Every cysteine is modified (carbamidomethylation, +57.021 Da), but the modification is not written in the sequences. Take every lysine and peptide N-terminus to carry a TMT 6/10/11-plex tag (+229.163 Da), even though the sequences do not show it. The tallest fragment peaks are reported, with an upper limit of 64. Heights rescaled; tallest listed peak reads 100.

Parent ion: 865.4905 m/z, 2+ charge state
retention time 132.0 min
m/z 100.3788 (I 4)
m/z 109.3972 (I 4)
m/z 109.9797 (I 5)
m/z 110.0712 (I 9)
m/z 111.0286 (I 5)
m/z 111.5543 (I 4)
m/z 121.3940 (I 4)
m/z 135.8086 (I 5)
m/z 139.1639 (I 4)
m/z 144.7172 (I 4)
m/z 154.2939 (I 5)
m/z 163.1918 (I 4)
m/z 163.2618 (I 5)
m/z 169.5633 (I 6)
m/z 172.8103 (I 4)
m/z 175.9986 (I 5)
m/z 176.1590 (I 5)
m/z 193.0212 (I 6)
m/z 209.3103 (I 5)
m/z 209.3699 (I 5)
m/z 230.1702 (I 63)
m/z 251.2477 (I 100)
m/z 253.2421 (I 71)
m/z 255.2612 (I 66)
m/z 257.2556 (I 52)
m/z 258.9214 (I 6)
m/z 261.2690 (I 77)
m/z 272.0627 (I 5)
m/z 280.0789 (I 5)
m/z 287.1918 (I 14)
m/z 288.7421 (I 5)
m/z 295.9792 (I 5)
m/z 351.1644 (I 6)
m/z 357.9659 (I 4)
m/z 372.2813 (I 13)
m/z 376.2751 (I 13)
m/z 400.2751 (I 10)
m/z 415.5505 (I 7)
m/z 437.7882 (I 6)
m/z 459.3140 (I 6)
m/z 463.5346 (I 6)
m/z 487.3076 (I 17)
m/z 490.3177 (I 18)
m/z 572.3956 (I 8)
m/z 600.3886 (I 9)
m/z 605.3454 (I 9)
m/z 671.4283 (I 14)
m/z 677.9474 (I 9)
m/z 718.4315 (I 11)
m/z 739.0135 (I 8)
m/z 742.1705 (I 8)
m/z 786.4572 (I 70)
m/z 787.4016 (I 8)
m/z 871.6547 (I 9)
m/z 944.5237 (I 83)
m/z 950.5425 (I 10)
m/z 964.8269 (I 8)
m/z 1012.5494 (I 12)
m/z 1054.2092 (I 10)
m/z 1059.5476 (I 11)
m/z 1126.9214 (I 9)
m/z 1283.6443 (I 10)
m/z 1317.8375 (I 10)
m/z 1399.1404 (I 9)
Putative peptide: GLSLADPEIDNK (secure)
Mods: only the fixed ones
Elemental formula: C70[13C]8H130N16[15N]2O25
Monoisotopic mass: 1728.9664 Da
Precursor mass error: +0.1 ppm
Backbone bonds with an ion: 10 of 11
Species: Mytilus galloprovincialis
Measured neutral mass: 1728.966 Da
Residues whose order the peaks leave open: P7-E8
Peak labels:
- whole tag, 230.1702
- b1, 287.1918
- a2, 372.2813
- y1, 376.2751
- b2, 400.2751
- a3, 459.3140
- b3, 487.3076
- y2, 490.3177
- a4, 572.3956
- b4, 600.3886
- y3, 605.3454
- b5, 671.4283
- y4, 718.4315
- b6, 786.4572
- y6, 944.5237
- b8, 1012.5494
- y7, 1059.5476

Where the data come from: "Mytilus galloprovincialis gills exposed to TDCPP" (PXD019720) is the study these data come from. This sample is of Mytilus galloprovincialis origin. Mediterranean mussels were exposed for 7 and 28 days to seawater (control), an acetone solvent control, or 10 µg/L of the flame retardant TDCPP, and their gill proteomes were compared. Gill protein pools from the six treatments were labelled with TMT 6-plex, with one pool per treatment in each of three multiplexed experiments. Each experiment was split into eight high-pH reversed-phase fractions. Sample conditions: run type: fraction series; material: gills; mixed conditions: control, solvent control (acetone) and TDCPP 10 µg/L at 7 and 28 days; extract: high pH reversed-phase peptide fraction; fraction: fraction 3. Proteins were digested with trypsin. Spectrometer: LTQ Orbitrap Elite.